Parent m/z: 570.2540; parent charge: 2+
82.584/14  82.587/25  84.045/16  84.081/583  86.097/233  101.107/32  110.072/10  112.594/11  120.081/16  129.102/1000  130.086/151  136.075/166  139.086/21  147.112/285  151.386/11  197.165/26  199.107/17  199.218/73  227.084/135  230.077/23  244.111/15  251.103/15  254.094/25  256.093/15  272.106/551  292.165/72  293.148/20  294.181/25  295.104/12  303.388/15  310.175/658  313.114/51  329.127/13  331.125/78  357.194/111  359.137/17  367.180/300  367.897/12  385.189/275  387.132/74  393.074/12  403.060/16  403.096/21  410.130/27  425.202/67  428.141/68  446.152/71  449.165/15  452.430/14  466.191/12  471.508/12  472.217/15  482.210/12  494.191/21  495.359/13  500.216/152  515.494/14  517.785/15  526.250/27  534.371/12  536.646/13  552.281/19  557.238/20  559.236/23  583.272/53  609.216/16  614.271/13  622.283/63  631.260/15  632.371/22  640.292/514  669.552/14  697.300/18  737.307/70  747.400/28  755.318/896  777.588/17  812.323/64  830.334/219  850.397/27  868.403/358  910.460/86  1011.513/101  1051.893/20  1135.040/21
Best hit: C(+39.99)KIDGGTDYK
Assignment confidence: 0.75
Other contenders: anything else (0.25)
Ion assignments:
m/z 84.081: Imm-K-NH3
m/z 86.097: Imm-L/I
m/z 101.107: Imm-K
m/z 129.102: y1-H2O
m/z 130.086: y1-NH3
m/z 136.075: Imm-Y
m/z 147.112: y1
m/z 230.077: internal DGG
m/z 244.111: a2
m/z 254.094: b2-H2O
m/z 272.106: b2
m/z 292.165: y2-H2O
m/z 293.148: y2-NH3
m/z 310.175: y2
m/z 331.125: internal DGGT
m/z 357.194: a3
m/z 367.180: b3-H2O
m/z 385.189: b3
m/z 425.202: y3
m/z 482.210: b4-H2O
m/z 500.216: b4
m/z 526.250: y4
m/z 557.238: b5
m/z 583.272: y5
m/z 622.283: y6-H2O
m/z 640.292: y6
m/z 697.300: b7-H2O
m/z 737.307: y7-H2O
m/z 755.318: y7
m/z 812.323: b8-H2O
m/z 830.334: b8
m/z 850.397: y8-H2O
m/z 868.403: y8

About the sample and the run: Sample organism: Schistosoma mansoni. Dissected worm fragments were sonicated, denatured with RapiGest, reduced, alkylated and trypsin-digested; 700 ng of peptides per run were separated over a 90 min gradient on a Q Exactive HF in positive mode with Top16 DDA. Experimental condition: material: esophageal fragment of adult worm; time: adult, 45 days after mouse infection. For digestion, trypsin was used. These spectra were measured on Q Exactive HF.